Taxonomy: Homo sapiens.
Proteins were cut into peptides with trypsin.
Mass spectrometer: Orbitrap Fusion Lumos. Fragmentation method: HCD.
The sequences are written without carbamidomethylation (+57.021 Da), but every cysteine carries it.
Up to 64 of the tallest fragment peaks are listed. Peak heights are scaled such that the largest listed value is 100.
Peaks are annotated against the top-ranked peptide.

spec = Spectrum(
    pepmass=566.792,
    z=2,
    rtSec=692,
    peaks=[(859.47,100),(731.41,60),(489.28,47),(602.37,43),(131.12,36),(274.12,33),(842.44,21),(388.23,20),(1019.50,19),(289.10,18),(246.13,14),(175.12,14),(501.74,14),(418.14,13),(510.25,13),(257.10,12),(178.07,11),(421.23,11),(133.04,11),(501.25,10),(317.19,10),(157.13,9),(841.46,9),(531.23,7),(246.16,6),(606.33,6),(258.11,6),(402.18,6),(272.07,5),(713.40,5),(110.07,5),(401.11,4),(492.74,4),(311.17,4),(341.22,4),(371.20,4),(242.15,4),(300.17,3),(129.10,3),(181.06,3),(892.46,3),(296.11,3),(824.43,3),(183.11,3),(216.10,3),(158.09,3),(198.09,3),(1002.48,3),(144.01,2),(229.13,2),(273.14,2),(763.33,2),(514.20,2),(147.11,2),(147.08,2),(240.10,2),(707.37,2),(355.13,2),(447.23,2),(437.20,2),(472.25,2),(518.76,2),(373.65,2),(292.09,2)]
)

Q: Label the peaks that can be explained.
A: [(859.47, "y8"), (731.41, "y7"), (489.28, "y5"), (602.37, "y6"), (274.12, "b2"), (842.44, "y8-NH3"), (388.23, "y4"), (1019.50, "y9"), (289.10, "internal CQ"), (246.13, "a2"), (175.12, "y1"), (501.74, "y9-NH3++"), (418.14, "internal CQE"), (510.25, "y9++"), (421.23, "y8-H2O++"), (133.04, "imm C(cam)"), (501.25, "y9-H2O++"), (317.19, "y3"), (841.46, "y8-H2O"), (531.23, "b4"), (246.16, "y2"), (258.11, "internal QE"), (402.18, "b3"), (713.40, "y7-H2O"), (300.17, "y3-NH3"), (158.09, "y1-NH3"), (1002.48, "y9-NH3"), (229.13, "y2-NH3"), (514.20, "b4-NH3"), (240.10, "internal QE-H2O"), (472.25, "y5-NH3")]

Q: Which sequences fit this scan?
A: ICQELTAAAR (90%); else QCIEAVEKR (5%)
More than one peptide fits the precursor and some of the fragments.

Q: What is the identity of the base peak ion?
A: m/z 859.47 is identified as y8, representing the last 8 residues (QELTAAAR), charge 1+.